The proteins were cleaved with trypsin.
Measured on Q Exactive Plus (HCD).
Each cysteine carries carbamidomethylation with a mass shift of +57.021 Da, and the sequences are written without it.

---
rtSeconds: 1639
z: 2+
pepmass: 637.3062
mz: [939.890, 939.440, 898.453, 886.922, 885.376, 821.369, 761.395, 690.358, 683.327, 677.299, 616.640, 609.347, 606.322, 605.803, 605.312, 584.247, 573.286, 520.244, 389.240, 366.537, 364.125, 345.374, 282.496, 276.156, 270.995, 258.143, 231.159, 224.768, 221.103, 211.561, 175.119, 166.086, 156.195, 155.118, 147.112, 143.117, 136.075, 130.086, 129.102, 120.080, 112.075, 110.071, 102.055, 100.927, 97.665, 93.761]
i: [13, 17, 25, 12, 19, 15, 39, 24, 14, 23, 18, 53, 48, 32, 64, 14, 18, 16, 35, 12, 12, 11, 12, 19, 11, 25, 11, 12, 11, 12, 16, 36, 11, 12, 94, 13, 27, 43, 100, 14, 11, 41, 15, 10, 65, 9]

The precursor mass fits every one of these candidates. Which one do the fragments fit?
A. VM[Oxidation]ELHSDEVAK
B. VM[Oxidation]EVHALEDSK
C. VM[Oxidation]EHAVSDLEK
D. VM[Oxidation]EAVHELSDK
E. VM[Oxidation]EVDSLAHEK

VM[Oxidation]EHAVSDLEK (C).

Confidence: 99%
Ion assignments:
m/z 102.055: immonium E
m/z 110.071: immonium H
m/z 129.102: y1-H2O
m/z 130.086: y1-NH3
m/z 147.112: y1
m/z 258.143: y2-H2O
m/z 276.156: y2
m/z 389.240: y3
m/z 573.286: y5-H2O
m/z 584.247: b5
m/z 605.312: precursor-CH4SO 2+
m/z 683.327: b6
m/z 690.358: y6
m/z 761.395: y7
m/z 885.376: b8
m/z 898.453: y8